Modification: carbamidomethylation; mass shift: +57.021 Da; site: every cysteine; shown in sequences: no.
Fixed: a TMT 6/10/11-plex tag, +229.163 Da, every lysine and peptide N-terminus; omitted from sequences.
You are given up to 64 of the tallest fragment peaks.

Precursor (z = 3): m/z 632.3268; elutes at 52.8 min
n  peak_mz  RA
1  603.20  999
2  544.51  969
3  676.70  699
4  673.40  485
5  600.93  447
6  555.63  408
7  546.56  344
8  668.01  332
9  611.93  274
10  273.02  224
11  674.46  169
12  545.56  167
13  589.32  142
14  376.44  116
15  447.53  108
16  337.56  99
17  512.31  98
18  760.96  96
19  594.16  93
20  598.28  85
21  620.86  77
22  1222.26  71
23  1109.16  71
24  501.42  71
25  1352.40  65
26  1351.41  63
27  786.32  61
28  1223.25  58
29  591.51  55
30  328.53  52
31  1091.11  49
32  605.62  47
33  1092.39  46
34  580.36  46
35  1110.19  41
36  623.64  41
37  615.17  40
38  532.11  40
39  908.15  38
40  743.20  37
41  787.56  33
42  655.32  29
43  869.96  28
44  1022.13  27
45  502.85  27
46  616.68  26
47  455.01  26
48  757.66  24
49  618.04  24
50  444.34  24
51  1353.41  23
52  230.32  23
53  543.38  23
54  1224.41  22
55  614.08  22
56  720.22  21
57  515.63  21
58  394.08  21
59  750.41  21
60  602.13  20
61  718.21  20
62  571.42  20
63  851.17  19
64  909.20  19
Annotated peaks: y(1) +K (376.44); y(2) +A (447.53); y(3) +P (544.51); y(3)(2+) (273.02); y(4) +E (673.40); y(4)(2+) (337.56); b(3) +DGV (501.42); b(6)(2+) +MEM[+15.9949] (455.01); b(8)(2+) +NS (555.63); b(9)(2+) +I (611.93); b(10)(2+) +E (676.70); b(7)-H2O(2+) (502.85); b(8)-H2O(2+) (546.56); b(9)-H2O(2+) (603.20); y(3)+i (545.56); y(4)+i (674.46)
Possible peptides:
1. DGVMEM[+15.9949]NSIEPAK - 85%
2. DGVM[+15.9949]EMNSIEPAK - 15%
Elemental formula: C74[13C]8H137N17[15N]2O27S2
Calculated mass: 1893.9582 Da
Error: +0.2 ppm
Explained intensity: 65%
Bond coverage: 7 of 12
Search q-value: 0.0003
Organism: Homo sapiens
Measured neutral mass: 1893.959 Da

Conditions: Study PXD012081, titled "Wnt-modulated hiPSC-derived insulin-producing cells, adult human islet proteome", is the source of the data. The specimen is from Homo sapiens. Sample conditions: run type: fraction series; material: hiPSC-derived pancreatic endocrine cells and adult pancreatic islets (mixed in TMT pool); extract: basic pH reversed-phase peptide fraction. Protease used: trypsin. Mass spectrometer: Orbitrap Fusion. Fragmentation method: CID. The fragment scans are low resolution (about ±0.5 m/z).